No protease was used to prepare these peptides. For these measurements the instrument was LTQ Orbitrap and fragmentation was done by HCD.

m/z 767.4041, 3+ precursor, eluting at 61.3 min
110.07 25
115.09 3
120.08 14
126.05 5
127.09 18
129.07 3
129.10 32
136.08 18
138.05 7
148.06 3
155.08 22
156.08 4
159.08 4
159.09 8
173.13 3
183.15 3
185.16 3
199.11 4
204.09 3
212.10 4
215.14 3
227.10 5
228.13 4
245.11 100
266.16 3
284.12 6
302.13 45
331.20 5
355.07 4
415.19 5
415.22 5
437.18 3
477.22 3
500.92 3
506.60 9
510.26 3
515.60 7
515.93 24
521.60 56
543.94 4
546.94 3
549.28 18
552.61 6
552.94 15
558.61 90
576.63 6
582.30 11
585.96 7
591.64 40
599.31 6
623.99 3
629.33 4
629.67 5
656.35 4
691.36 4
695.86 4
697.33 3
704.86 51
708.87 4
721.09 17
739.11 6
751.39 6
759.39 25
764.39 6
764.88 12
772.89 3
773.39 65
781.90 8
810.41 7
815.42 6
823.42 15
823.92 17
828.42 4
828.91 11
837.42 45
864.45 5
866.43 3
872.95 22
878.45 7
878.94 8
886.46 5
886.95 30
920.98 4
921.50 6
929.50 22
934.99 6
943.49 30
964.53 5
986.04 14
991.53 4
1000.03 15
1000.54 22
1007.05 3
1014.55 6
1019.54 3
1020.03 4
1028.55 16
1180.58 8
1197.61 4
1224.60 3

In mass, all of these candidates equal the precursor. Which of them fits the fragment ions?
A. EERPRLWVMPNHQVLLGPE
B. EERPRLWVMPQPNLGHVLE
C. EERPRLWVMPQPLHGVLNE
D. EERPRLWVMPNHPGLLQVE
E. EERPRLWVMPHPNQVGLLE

EERPRLWVMPNHQVLLGPE (A). How many b and y ions does each candidate match? 14 for A, 5 for B, 6 for C, 7 for D and 5 for E.

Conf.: firm
Identified fragments: 110.07 (immonium H) | 127.09 (int(GP-CO)) | 148.06 (y1) | 155.08 (int(GP)) | 159.09 (immonium W) | 212.10 (int(PN)) | 227.10 (y2-H2O) | 228.13 (int(QV)) | 245.11 (y2) | 284.12 (y3-H2O) | 302.13 (y3) | 415.19 (b3) | 415.22 (y4) | 477.22 (int(PNHQ)) | 599.31 (b9++) | 695.86 (b11-H2O++) | 704.86 (b11++) | 751.39 (y13-H2O++) | 764.39 (b12-H2O++) | 764.88 (b12-NH3++) | 773.39 (b12++) | 828.42 (b13-H2O++) | 828.91 (b13-NH3++) | 837.42 (b13++) | 878.45 (b14-NH3++) | 878.94 (b14-NH3++ isotope) | 886.46 (y15-NH3++) | 886.95 (b14++) | 943.49 (b15++) | 991.53 (b16-NH3++) | 1000.03 (b16++) | 1000.54 (b16++ isotope) | 1019.54 (b17-H2O++) | 1020.03 (b17-NH3++) | 1028.55 (b17++) | 1180.58 (b9-NH3) | 1197.61 (b9)